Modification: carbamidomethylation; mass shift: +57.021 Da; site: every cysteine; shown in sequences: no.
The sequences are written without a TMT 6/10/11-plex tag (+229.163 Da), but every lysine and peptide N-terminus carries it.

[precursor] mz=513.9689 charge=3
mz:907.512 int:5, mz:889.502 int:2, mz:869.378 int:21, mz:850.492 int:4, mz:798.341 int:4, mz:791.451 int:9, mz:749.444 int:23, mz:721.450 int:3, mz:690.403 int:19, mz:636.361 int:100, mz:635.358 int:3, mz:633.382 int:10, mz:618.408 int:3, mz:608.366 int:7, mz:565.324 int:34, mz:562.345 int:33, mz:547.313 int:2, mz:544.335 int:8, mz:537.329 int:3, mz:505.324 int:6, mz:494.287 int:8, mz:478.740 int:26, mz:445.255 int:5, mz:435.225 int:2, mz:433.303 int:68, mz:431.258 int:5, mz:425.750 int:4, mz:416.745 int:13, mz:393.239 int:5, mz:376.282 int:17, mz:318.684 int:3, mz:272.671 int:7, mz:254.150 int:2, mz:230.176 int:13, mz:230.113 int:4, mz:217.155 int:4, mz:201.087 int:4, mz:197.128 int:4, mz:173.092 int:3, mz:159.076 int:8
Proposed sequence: YTAAITGAEGK
Confidence: almost certain
Not ruled out: nothing close
Mods: only the fixed ones; Formula: C63[13C]8H116N14[15N]2O21; Intensity explained: 78%; Bonds covered: 10 of 10; Protein match: Small ribosomal subunit protein bS6 (rpsF, P0A4D1); Protein's organism: Escherichia coli; Precursor neutral mass: 1538.885 Da; Order not fixed by the main ion series: none
Peak labels: 159.08 is TG internal; 173.09 is TA internal; 201.09 is AE internal; 217.16 is y(2)++; 230.11 is TGA internal; 272.67 is y(3)-H2O++; 376.28 is y(1)+; 393.24 is b(1)+; 433.30 is y(2)+; 494.29 is b(2)+; 537.33 is a(3)+; 544.34 is y(3)-H2O+; 547.31 is b(3)-H2O+; 562.35 is y(3)+; 565.32 is b(3)+; 608.37 is a(4)+; 633.38 is y(4)+; 636.36 is b(4)+; 690.40 is y(5)+; 721.45 is a(5)+; 749.44 is b(5)+; 791.45 is y(6)+; 850.49 is b(6)+; 889.50 is b(7)-H2O+; 907.51 is b(7)+

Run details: Source species: Escherichia coli. Experimental condition: strain: DH5-alpha; material: cell lysate digest; medium: LB broth. The peptides result from digestion with trypsin. Tandem mass spectra were obtained on Orbitrap Fusion by means of HCD fragmentation.